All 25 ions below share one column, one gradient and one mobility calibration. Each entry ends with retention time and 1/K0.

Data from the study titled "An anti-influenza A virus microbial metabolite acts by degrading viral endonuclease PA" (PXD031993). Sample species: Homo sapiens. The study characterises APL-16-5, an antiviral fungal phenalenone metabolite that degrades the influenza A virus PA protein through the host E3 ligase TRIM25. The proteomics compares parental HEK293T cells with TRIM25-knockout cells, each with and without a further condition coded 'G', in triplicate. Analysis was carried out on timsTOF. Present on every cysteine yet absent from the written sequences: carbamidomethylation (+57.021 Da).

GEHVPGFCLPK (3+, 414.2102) RT 36.8 min; 1/K0 = 0.782
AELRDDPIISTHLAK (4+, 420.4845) RT 31.3 min; 1/K0 = 0.778
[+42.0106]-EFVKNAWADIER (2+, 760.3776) RT 39.1 min; 1/K0 = 1.064
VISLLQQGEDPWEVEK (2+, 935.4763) RT 66.5 min; 1/K0 = 1.144
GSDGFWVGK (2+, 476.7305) RT 35.4 min; 1/K0 = 0.802
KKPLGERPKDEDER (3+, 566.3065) RT 6.4 min; 1/K0 = 0.823
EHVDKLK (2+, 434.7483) RT 6.0 min; 1/K0 = 0.803
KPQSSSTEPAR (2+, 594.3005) RT 3.6 min; 1/K0 = 0.888
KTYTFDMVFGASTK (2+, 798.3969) RT 51.6 min; 1/K0 = 1.060
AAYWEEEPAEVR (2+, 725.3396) RT 37.1 min; 1/K0 = 0.996
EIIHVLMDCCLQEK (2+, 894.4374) RT 51.0 min; 1/K0 = 1.137
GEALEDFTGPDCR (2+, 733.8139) RT 36.0 min; 1/K0 = 0.986
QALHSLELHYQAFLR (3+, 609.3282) RT 51.1 min; 1/K0 = 0.931
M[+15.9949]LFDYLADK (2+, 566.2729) RT 53.4 min; 1/K0 = 0.908
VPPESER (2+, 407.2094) RT 8.8 min; 1/K0 = 0.782
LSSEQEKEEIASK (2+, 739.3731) RT 8.8 min; 1/K0 = 1.052
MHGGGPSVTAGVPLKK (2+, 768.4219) RT 17.3 min; 1/K0 = 1.097
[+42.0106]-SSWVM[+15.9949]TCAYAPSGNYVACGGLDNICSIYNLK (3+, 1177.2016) RT 67.9 min; 1/K0 = 1.126
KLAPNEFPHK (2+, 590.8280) RT 11.3 min; 1/K0 = 0.901
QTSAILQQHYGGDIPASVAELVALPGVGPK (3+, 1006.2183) RT 80.2 min; 1/K0 = 1.097
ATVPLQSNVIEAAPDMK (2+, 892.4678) RT 51.0 min; 1/K0 = 1.124
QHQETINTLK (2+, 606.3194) RT 9.5 min; 1/K0 = 0.936
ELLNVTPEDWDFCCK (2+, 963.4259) RT 69.8 min; 1/K0 = 1.139
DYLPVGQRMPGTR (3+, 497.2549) RT 27.6 min; 1/K0 = 0.824
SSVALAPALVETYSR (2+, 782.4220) RT 57.6 min; 1/K0 = 1.052